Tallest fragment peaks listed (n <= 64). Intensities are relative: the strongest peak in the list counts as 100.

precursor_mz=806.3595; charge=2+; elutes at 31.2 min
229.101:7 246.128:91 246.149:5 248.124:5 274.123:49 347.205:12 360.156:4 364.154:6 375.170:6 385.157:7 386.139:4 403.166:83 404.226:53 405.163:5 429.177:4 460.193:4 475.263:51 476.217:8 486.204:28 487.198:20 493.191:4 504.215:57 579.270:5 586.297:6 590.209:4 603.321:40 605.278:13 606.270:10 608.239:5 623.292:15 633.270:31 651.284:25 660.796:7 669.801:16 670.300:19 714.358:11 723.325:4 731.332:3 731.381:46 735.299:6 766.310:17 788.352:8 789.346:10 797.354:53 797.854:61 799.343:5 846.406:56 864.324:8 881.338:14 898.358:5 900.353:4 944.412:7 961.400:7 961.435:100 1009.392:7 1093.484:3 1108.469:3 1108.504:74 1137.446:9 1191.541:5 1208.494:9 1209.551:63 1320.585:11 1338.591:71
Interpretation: C(cam)IETFDNEQAGATR (confidence 40%); else C(cam)IETFNDEQAGATR (confidence 30%)
Peak annotations (top candidate):
229.101 7 n/a
246.128 91 a2
246.149 5 n/a
248.124 5 n/a
274.123 49 b2
347.205 12 y3
360.156 4 n/a
364.154 6 n/a
375.170 6 a3
385.157 7 b3-H2O
386.139 4 n/a
403.166 83 b3
404.226 53 y4
405.163 5 n/a
429.177 4 n/a
460.193 4 n/a
475.263 51 y5
476.217 8 a4
486.204 28 b4-H2O
487.198 20 n/a
493.191 4 internal ETFD
504.215 57 b4
579.270 5 n/a
586.297 6 y6-NH3
590.209 4 n/a
603.321 40 y6
605.278 13 y11²⁺
606.270 10 n/a
608.239 5 n/a
623.292 15 a5
633.270 31 b5-H2O
651.284 25 b5
660.796 7 y12-H2O²⁺
669.801 16 y12²⁺
670.300 19 y12²⁺ isotope
714.358 11 y7-H2O
723.325 4 n/a
731.332 3 n/a
731.381 46 n/a
735.299 6 n/a
766.310 17 b6
788.352 8 n/a
789.346 10 n/a
797.354 53 p-H2O²⁺
797.854 61 p-NH3²⁺
799.343 5 n/a
846.406 56 y8
864.324 8 n/a
881.338 14 n/a
898.358 5 n/a
900.353 4 n/a
944.412 7 y9-NH3
961.400 7 n/a
961.435 100 y9
1009.392 7 b8
1093.484 3 n/a
1108.469 3 n/a
1108.504 74 y10
1137.446 9 b9
1191.541 5 y11-H2O
1208.494 9 b10
1209.551 63 y11
1320.585 11 y12-H2O
1338.591 71 y12

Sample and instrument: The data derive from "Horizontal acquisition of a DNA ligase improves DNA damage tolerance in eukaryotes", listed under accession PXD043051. Species of origin: Adineta vaga. Experimental condition: material: whole animal soluble protein extract. Enzymatic digestion was performed using trypsin. The spectra were recorded on timsTOF Pro.